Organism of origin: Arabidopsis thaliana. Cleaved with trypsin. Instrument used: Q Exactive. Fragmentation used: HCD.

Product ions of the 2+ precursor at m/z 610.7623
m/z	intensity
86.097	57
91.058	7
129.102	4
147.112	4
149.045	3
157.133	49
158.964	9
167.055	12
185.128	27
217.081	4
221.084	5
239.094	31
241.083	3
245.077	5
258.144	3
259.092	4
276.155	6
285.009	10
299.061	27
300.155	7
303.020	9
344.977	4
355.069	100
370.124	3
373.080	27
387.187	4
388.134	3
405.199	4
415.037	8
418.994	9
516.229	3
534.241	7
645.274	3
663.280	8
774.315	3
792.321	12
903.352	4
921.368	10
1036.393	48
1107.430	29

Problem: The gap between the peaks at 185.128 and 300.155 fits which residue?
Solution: A gap of 115.027 fits aspartate (D), residue mass 115.027.

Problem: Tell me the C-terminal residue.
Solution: Lysine, symbol K.

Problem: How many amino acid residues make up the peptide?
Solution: The peptide is 10 residues long.

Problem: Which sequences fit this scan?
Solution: LADEEEEEEK (almost certain)

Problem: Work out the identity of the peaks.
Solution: 86.097 imm. L/I, 129.102 y1-H2O, 147.112 y1, 157.133 a2, 185.128 b2, 217.081 internal DE-CO, 241.083 internal EE-H2O, 245.077 internal DE, 258.144 y2-H2O, 259.092 internal EE, 276.155 y2, 300.155 b3, 370.124 internal EEE-H2O, 387.187 y3-H2O, 388.134 internal EEE, 405.199 y3, 516.229 y4-H2O, 534.241 y4, 645.274 y5-H2O, 663.280 y5, 774.315 y6-H2O, 792.321 y6, 903.352 y7-H2O, 921.368 y7, 1036.393 y8, 1107.430 y9